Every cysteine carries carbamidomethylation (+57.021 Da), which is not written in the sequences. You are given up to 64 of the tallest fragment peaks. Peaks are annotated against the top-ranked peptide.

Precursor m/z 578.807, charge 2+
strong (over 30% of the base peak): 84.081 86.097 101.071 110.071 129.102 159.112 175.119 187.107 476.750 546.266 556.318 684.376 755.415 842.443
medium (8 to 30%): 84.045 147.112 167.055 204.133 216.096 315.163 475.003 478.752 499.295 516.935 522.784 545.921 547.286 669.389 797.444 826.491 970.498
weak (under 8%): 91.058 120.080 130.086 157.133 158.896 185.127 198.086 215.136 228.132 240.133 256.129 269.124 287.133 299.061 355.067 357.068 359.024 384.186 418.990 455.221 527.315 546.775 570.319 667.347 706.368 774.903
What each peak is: y1 = 175.119; y4 = 499.295; y5 = 556.318; y6 = 684.376; y7 = 755.415; y8 = 842.443; y9 = 970.498; b2 = 187.107; b3 = 315.163; y6-NH3 = 667.347; y9-H2O^2 = 476.750; b4-H2O = 384.186; b5-H2O = 455.221; a2 = 159.112; internal-QS-H2O = 198.086; internal-QS = 216.096; internal-VQ = 228.132; internal-QSA-H2O = 269.124; internal-QSA = 287.133; immonium Q-NH3 = 84.045; immonium Q = 101.071
Leading candidate: SVQSAQGPVQR
Assignment confidence: 99%
Monoisotopic mass: 1155.5996 Da; Intensity explained: 52%; Backbone bonds with an ion: 7 of 10; Precursor neutral mass: 1155.599 Da

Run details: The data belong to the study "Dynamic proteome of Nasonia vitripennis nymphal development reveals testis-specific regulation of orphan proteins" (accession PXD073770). The sample under study is from Nasonia vitripennis. Peptides were produced with trypsin as the protease. For these measurements the instrument was Q Exactive HF.